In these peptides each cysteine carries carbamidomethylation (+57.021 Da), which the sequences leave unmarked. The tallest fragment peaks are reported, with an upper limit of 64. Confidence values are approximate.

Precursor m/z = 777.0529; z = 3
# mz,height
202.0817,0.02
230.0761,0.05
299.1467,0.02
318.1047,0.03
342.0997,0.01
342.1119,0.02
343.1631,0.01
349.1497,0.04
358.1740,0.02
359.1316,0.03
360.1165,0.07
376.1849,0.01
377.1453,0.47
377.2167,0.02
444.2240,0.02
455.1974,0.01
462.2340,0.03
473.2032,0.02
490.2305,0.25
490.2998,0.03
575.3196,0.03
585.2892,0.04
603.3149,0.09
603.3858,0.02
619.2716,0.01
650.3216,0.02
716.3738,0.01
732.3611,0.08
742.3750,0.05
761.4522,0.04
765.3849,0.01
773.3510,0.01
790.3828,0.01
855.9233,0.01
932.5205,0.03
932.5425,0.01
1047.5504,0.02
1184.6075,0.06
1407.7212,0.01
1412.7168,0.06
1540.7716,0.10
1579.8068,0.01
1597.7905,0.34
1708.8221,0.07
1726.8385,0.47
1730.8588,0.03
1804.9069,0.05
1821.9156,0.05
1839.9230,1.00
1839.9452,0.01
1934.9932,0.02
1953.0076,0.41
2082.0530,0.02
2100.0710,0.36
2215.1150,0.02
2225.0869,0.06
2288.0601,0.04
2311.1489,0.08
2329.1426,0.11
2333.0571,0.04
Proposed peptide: NDFILEGGALDHDGNGTILTTR
Confidence in the match: 0.99
Other possibilities: n/a
Calculated monoisotopic mass: 2328.1346 Da
Protein's organism: Caulobacter vibrioides
Fragment annotation: y3 377.2167 | y4 490.2998 | y5 603.3858 | y7 761.4522 | y9 932.5205 | y10 1047.5504 | y11 1184.6075 | y12++ 650.3216 | y13 1412.7168 | y14++ 742.3750 | y15 1540.7716 | y16 1597.7905 | y17 1726.8385 | y18 1839.9230 | y19 1953.0076 | y20 2100.0710 | y21 2215.1150 | b2 230.0761 | b3 377.1453 | b4 490.2305 | b5 603.3149 | b6 732.3611 | y16-H2O 1579.8068 | y16-H2O++ 790.3828 | y17-H2O 1708.8221 | y18-H2O 1821.9156 | y19-H2O 1934.9932 | y20-H2O 2082.0530 | b3-H2O 359.1316 | b3-NH3 360.1165 | b4-NH3 473.2032 | a2 202.0817 | a3 349.1497 | a4 462.2340 | a5 575.3196 | parent 2329.1426 | internal-DFI 376.1849

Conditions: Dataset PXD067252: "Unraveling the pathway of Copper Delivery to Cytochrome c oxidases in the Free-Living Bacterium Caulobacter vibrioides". This sample is of Caulobacter vibrioides NA1000 origin. Proteolysis was carried out with trypsin. Instrument of acquisition: timsTOF Pro.